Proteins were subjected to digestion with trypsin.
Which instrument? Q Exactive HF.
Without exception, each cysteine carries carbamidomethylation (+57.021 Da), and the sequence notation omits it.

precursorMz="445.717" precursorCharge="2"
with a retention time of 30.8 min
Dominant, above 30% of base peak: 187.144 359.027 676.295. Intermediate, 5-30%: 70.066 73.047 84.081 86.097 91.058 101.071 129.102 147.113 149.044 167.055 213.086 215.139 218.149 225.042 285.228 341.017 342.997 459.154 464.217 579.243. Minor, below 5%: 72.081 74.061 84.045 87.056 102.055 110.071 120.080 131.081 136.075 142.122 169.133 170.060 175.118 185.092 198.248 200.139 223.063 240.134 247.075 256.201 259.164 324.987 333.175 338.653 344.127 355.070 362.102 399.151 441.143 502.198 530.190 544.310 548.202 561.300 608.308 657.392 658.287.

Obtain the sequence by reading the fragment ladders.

Since the precursor at m/z 445.717 has charge 2+, its neutral mass is 889.419 Da.

y series from the C-terminal end, starting value H2O + H+ (19.018):
y1 147.113: +128.095 = K
y2 218.149: +71.036 = A
y3 333.175: +115.026 = D
y4 464.217: +131.042 = M
y5 579.243: +115.026 = D
y6 676.295: +97.052 = P
From the end of the y ladder to the whole peptide (MH+): 214.13 = possibly L/I + T (order not shown)

What the steps support is <gap 214.13>PDMDAK; they leave the rest open.

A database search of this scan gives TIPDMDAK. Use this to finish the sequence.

Gap 214.13 -> TI (214.132)
Peptide mass: 889.422 Da (calculated).

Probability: 99%
Interpreted peaks:
147.113	y_1
218.149	y_2
333.175	y_3
464.217	y_4
579.243	y_5
676.295	y_6
338.653	y_6(2+)
215.139	b_2
129.102	y_1-H2O
200.139	y_2-H2O
658.287	y_6-H2O
74.061	a_1
187.144	a_2
344.127	int(PDM)
362.102	int(DMD)
459.154	int(PDMD)
530.190	int(PDMDA)
70.066	imm. P
84.081	imm. K-NH3
86.097	imm. L/I